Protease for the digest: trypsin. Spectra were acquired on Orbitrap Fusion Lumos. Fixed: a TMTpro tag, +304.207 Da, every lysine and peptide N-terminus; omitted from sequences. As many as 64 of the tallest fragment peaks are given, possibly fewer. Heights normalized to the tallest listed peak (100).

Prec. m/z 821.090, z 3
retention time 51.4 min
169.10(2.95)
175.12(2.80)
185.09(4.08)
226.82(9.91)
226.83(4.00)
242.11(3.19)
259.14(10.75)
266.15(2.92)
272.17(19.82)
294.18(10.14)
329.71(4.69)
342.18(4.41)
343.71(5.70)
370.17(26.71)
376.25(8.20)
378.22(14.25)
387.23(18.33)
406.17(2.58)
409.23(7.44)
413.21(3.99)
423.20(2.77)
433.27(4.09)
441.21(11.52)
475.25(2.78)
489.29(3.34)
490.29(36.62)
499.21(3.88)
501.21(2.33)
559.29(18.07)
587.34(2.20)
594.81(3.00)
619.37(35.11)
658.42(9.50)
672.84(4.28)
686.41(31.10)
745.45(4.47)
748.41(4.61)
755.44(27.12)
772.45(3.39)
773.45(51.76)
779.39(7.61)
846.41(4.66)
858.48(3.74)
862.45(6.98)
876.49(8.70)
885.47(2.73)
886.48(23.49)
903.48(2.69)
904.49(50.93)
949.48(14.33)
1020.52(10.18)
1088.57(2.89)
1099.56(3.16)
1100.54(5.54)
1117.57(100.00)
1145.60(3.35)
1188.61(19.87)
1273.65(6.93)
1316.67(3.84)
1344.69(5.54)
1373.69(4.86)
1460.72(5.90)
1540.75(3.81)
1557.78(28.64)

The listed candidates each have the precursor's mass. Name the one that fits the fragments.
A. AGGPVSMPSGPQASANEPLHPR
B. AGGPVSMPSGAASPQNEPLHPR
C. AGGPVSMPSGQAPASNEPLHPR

C; AGGPVSMPSGQAPASNEPLHPR. Matched b and y ions stand at 21 for A, 20 for B and 29 for C.

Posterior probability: 99%
Matched peaks:
y1: 175.12
y2: 272.17
y3: 409.23
y5: 619.37
y6: 748.41
y7: 862.45
y8: 949.48
y8 2+: 475.25
y9: 1020.52
y10: 1117.57
y10 2+: 559.29
y11: 1188.61
y11 2+: 594.81
y12: 1316.67
y13: 1373.69
y14: 1460.72
y15: 1557.78
y15 2+: 779.39
b1: 376.25
b2: 433.27
b3: 490.29
b4: 587.34
b5: 686.41
b6: 773.45
b7: 904.49
b9: 1088.57
b10: 1145.60
b11: 1273.65
b12: 1344.69
y10-H2O: 1099.56
y10-NH3: 1100.54
y15-NH3: 1540.75
b6-H2O: 755.44
b7-H2O: 886.48
a5: 658.42
a6: 745.45
a7: 876.49
int AP: 169.10
int PS: 185.09
int PSG: 242.11
int PSGQ: 370.17
int PSGQA: 441.21
int PASNE: 499.21